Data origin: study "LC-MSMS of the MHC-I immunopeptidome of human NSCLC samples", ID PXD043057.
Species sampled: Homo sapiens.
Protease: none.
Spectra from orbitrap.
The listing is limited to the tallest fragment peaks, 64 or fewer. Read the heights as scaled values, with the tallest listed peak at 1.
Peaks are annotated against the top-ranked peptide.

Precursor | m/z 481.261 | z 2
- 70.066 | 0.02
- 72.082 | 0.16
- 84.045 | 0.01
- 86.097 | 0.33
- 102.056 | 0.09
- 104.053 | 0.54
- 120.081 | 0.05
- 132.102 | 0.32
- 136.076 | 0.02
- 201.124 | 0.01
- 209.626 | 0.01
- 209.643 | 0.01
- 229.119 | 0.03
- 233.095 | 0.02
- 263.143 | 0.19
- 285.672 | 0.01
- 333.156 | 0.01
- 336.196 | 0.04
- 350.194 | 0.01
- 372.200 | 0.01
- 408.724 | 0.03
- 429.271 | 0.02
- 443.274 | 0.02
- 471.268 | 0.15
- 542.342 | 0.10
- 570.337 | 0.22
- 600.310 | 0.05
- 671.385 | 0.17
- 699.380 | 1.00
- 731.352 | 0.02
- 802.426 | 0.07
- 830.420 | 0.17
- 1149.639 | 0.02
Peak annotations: imm. V at 72.082, imm. E-H2O at 84.045, imm. L/I at 86.097, imm. E at 102.056, imm. M at 104.053, y1 at 132.102, int(VE-CO) at 201.124, int(VE) at 229.119, y2 at 263.143, b6^2 at 285.672, b7^2 at 350.194, b4 at 372.200, a5 at 443.274, b5 at 471.268, a6 at 542.342, b6 at 570.337, a7 at 671.385, b7 at 699.380, a8 at 802.426, b8 at 830.420
Assignment: GRSAVVEML
Confidence: almost certain, 99%
Other candidates: n/a
Mods: none
Elemental formula: C40H72N12O13S
Bonds covered: 5 of 8
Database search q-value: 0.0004
From protein: Scaffold protein ILK (ILK, Q13418)
Residues: 45-53
Protein's organism: Homo sapiens
Order not fixed by the main ion series: G1-A4